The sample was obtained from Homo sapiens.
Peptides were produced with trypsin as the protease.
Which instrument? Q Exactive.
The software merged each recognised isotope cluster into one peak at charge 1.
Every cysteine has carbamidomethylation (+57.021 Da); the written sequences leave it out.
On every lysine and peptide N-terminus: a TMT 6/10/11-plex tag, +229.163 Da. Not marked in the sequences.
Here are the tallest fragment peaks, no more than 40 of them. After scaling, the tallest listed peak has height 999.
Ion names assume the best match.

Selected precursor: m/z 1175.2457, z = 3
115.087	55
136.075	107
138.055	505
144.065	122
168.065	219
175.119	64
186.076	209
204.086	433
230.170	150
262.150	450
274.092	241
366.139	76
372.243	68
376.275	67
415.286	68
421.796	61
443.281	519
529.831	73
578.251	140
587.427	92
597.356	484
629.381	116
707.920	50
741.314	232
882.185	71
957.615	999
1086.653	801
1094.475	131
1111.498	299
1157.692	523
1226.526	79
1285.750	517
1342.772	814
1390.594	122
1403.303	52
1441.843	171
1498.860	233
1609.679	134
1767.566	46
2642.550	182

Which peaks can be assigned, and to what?
175.119 (y1 +R), 262.150 (y2 +S), 578.251 (y6), 741.314 (y7 +Y), 1111.498 (y10 +QEI), 1226.526 (y11 +D), 1609.679 (y14 +GYY), 587.427 (b1 +K), 421.796 (b4++ +AAL), 957.615 (b5 +D), 1086.653 (b6 +E), 1157.692 (b7 +A), 1285.750 (b8 +Q), 1342.772 (b9 +G), 1441.843 (b10 +V), 1498.860 (b11 +G), 1094.475 (y10-NH3), 136.075 (immonium Y), 230.170 (intact tag)

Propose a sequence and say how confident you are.
KAALDEAQGVGLDSTGYYDQEIYGGSDSR
Estimated probability: 99%
Next best: -

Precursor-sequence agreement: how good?
Theoretical m/z 1175.2458; mass error -0.1 ppm.

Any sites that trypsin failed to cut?
1 in total, after K1.

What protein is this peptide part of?
Splicing factor 3B subunit 1 (SF3B1, O75533), residues 22 to 50.